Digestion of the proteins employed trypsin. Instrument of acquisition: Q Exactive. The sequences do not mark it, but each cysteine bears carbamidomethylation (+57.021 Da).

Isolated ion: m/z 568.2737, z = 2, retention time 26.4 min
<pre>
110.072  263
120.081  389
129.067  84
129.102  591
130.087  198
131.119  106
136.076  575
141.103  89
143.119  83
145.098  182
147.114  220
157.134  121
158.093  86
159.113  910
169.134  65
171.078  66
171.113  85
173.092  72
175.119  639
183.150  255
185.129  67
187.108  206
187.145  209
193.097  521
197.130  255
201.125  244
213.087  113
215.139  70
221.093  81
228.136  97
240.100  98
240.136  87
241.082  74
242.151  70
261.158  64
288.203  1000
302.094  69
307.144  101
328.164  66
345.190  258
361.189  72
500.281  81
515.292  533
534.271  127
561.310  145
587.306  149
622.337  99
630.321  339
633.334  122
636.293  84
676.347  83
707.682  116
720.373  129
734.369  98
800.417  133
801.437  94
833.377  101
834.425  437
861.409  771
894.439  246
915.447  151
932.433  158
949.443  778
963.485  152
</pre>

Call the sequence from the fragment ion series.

The precursor sits at m/z 568.2737 with charge 2+, so the neutral mass is 1134.533 Da.

y ladder, starting at 19.018 for water plus a proton, read from the C-terminus:
y1 175.119: +156.101 = R
y2 288.203: +113.084 = L/I
y4 534.271: +246.068 = a gap consistent with D + M
y5 633.334: +99.063 = V
y6 720.373: +87.039 = S
y7 834.425: +114.052 = N
y8 949.443: +115.018 = D
Remainder from the last y ion to MH+: 186.10 = a gap consistent with W, or S + V

The steps fix <gap 186.10>DNSV<gap 246.068>LR, where a mass stands for residues that they leave open. Read L as L or I.

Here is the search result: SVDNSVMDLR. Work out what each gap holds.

The gap of 186.10 is SV, calculated 186.100.
The gap of 246.068 is MD, calculated 246.067.
The whole peptide comes to 1134.534 Da, against 1134.533 measured.

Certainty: confident, 99%
Peak assignments: 288.203 y2; 159.113 a2; 949.443 y8; 175.119 y1; 834.425 y7; 187.108 b2; 720.373 y6; 534.271 y4; 633.334 y5; 158.093 y1-NH3